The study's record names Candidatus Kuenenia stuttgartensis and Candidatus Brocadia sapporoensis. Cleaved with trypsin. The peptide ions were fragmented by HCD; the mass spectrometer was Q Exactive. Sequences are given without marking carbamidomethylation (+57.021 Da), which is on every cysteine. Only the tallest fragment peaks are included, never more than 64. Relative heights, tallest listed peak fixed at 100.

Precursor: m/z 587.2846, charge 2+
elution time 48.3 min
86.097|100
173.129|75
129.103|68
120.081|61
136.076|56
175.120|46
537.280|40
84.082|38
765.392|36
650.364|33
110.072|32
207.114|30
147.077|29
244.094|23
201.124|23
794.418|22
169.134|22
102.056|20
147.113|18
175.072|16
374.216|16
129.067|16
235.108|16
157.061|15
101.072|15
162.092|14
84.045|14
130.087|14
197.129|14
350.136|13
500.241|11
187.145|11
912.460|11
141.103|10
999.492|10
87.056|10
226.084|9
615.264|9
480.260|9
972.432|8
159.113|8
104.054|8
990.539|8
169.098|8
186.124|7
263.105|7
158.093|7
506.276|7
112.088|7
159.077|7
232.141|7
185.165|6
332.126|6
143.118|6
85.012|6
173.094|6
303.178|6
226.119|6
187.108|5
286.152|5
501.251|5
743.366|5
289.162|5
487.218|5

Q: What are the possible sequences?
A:
#1 SSSFDIYAQR: 99%

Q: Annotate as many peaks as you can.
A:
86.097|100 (Imm-L/I)
173.129|75 (n/a)
129.103|68 (n/a)
120.081|61 (Imm-F)
136.076|56 (Imm-Y)
175.120|46 (y(1))
537.280|40 (y(4))
84.082|38 (n/a)
765.392|36 (y(6))
650.364|33 (y(5))
110.072|32 (n/a)
207.114|30 (int SF-CO)
147.077|29 (a(2))
244.094|23 (b(3)-H2O)
201.124|23 (n/a)
794.418|22 (n/a)
169.134|22 (n/a)
102.056|20 (n/a)
147.113|18 (n/a)
175.072|16 (b(2))
374.216|16 (y(3))
129.067|16 (n/a)
235.108|16 (int SF)
157.061|15 (b(2)-H2O)
101.072|15 (Imm-Q)
162.092|14 (n/a)
84.045|14 (Imm-Q-NH3)
130.087|14 (n/a)
197.129|14 (n/a)
350.136|13 (int SFD)
500.241|11 (n/a)
187.145|11 (n/a)
912.460|11 (y(7))
141.103|10 (n/a)
999.492|10 (y(8))
87.056|10 (n/a)
226.084|9 (n/a)
615.264|9 (n/a)
480.260|9 (n/a)
972.432|8 (n/a)
159.113|8 (n/a)
104.054|8 (n/a)
990.539|8 (n/a)
169.098|8 (n/a)
186.124|7 (n/a)
263.105|7 (int FD)
158.093|7 (y(1)-NH3)
506.276|7 (n/a)
112.088|7 (Imm-R-NH3)
159.077|7 (n/a)
232.141|7 (n/a)
185.165|6 (n/a)
332.126|6 (int SFD-H2O)
143.118|6 (n/a)
85.012|6 (n/a)
173.094|6 (n/a)
303.178|6 (y(2))
226.119|6 (n/a)
187.108|5 (n/a)
286.152|5 (y(2)-NH3)
501.251|5 (n/a)
743.366|5 (n/a)
289.162|5 (n/a)
487.218|5 (n/a)

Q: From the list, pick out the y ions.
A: y1, y2, y3, y4, y5, y6, y7 and y8.

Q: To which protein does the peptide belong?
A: Exported protein (KsCSTR_01660, Q1PUX8, Kuenenia stuttgartiensis), residues 398 to 407.

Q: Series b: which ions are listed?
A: b2.

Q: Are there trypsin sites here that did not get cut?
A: Zero.